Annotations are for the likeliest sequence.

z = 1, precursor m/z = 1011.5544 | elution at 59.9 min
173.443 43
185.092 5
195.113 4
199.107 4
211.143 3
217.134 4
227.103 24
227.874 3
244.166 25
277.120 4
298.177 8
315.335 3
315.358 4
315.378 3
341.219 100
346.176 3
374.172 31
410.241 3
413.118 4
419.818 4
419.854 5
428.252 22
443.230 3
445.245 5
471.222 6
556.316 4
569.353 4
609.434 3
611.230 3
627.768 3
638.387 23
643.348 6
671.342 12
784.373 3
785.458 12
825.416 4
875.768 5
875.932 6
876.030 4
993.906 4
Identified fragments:
244.17 → y2 +PK
341.22 → y3 +P
428.25 → y4 +S
638.39 → y6 +PL
785.46 → y7 +F
227.10 → b2 +PE
374.17 → b3 +F
471.22 → b4 +P
671.34 → b6 +LS
410.24 → y4-H2O
199.11 → a2
346.18 → a3
443.23 → a4
643.35 → a6
185.09 → int. SP
195.11 → int. PP
211.14 → int. PL
277.12 → int. EF
298.18 → int. PLS
445.25 → int. FPLS
Candidate: PEFPLSPPK (confidence 99%)
PTMs: none | Elemental formula: C49H74N10O13 | Mass error: +3.4 ppm | Intensity explained: 72% | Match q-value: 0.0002 | Protein: Stathmin (STMN1, P16949) | Organism: Homo sapiens

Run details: The sample was taken from Homo sapiens. Protease digestion: not performed. Spectra from Orbitrap Fusion.